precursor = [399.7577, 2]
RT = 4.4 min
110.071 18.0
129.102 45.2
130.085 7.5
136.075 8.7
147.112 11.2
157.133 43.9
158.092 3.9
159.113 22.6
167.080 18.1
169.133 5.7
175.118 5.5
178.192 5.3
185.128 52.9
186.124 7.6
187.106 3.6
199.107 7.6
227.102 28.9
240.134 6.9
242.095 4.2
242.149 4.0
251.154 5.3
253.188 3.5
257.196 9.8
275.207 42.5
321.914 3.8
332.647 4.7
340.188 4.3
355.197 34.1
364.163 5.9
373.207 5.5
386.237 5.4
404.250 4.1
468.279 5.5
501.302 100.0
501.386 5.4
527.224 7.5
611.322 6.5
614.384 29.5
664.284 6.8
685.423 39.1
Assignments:
y1 147.112
y2 275.207
y3 404.250
y4 501.302
y4(2+) 251.154
y5 614.384
y6 685.423
b2 185.128
y1-H2O 129.102
y1-NH3 130.085
y2-H2O 257.196
y3-H2O 386.237
y4-H2O(2+) 242.149
a2 157.133
int PE-CO 199.107
int PE 227.102
int LPE 340.188
int PEK 355.197
int LPEK 468.279
Hits:
1. IALPEKK: 0.99
Formula: C37H67N9O10
Precursor mass error: -0.3 ppm
Matched intensity: 75%
Observed mass: 797.501 Da
Residues whose order the peaks leave open: none

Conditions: Protease for the digest: trypsin. The mass spectrometer was Orbitrap Fusion Lumos.